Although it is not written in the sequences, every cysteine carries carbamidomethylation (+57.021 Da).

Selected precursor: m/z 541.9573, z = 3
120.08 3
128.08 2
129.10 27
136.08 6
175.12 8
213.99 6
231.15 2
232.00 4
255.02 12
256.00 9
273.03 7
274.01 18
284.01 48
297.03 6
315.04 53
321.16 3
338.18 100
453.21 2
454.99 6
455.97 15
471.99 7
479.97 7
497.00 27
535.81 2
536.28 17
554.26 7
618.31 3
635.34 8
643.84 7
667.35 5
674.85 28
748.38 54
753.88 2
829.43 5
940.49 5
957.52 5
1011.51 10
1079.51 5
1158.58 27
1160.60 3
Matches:
1. KFIRPEGEITDYR	0.99
Calculated monoisotopic mass: 1622.8417 Da
Explained intensity: 47%
Backbone bonds with an ion: 9 of 12
From protein: Interferon-stimulated gene 20 kDa protein (ISG20, Q96AZ6)
Location: 41-53
Species: Homo sapiens
Observed mass: 1622.850 Da
Residues the ladder does not order: P5-E8
Annotated peaks:
120.08 → Imm-F
136.08 → Imm-Y
175.12 → y1
321.16 → y2-NH3
338.18 → y2
453.21 → y3
535.81 → b9++
536.28 → p-NH3+++
554.26 → y4
618.31 → y10++
635.34 → b11-NH3++
643.84 → b11++
667.35 → y5
674.85 → y11++
748.38 → y12++
940.49 → b8-NH3
957.52 → b8
1079.51 → y9

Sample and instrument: The sample was obtained from Homo sapiens. Fragmentation was done with HCD.